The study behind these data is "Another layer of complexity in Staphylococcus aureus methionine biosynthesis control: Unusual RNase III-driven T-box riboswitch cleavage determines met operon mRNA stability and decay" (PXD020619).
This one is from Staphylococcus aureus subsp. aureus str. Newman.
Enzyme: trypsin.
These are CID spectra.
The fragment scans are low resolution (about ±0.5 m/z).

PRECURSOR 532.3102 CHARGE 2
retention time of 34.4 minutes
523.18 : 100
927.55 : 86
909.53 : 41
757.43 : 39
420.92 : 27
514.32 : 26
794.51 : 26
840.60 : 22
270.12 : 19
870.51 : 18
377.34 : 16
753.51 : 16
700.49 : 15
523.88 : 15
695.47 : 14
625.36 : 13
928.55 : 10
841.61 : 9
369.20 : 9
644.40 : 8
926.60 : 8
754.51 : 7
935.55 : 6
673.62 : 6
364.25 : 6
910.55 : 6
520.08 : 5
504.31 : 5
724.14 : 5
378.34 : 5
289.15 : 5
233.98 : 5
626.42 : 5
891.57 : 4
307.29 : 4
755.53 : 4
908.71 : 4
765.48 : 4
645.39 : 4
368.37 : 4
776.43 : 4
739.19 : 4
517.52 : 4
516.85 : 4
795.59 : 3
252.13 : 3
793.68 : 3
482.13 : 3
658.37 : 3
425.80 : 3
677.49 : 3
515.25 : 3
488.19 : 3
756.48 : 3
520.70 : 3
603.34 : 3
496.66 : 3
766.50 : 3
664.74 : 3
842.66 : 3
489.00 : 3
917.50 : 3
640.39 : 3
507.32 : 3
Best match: K[+8.0142]GIGPAYVDK[+8.0142] [0.99]
Molecular formula: C36[13C]12H78N8[15N]4O14
Calculated mass: 1062.6044 Da
Precursor mass error: +1.3 ppm
Matched intensity: 62%
Backbone bonds with an ion: 8 of 9
Peaks accounted for: 252.13: y2-H2O, 270.12: y2, 289.15: b3-H2O, 307.29: b3, 364.25: b4, 369.20: y3, 514.32: b6-H2O or y4-H2O, 523.18: prec-H2O++, 603.34: y5, 677.49: b7-H2O, 695.47: b7, 700.49: y6, 757.43: y7, 776.43: b8-H2O, 794.51: b8, 795.59: b8 13C, 870.51: y8, 891.57: b9-H2O, 909.53: b9, 927.55: y9, 928.55: y9 13C